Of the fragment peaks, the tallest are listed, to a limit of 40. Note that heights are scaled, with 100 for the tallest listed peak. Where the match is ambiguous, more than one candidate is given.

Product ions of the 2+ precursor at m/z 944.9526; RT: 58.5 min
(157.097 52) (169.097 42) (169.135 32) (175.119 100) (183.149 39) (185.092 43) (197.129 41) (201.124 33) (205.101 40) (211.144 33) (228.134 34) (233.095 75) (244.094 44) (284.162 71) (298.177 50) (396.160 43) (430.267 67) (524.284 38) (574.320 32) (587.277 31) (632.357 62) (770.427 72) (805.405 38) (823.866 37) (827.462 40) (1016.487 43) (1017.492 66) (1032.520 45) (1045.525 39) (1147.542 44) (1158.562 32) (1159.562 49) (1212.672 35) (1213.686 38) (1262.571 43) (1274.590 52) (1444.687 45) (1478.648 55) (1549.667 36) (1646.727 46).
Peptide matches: {"TMYVMAFSMGPVGSPVSK": "90%"}
PTMs: none
Formula: C84H133N19O24S3
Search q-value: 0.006
Observed mass: 1887.891 Da
Order not fixed by the main ion series: T1-M2, V4-F7, S8-M9, G10-V12, G13-S14, P15-K18
Peak assignments: 430.267 (y4), 574.320 (y6), 827.462 (y9), 1045.525 (y11), 233.095 (b2), 396.160 (b3), 205.101 (a2), 284.162 (int SPV)

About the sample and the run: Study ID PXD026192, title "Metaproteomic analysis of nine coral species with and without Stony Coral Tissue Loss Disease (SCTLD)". The proteins were cleaved with trypsin. Instrument: Orbitrap Fusion Lumos.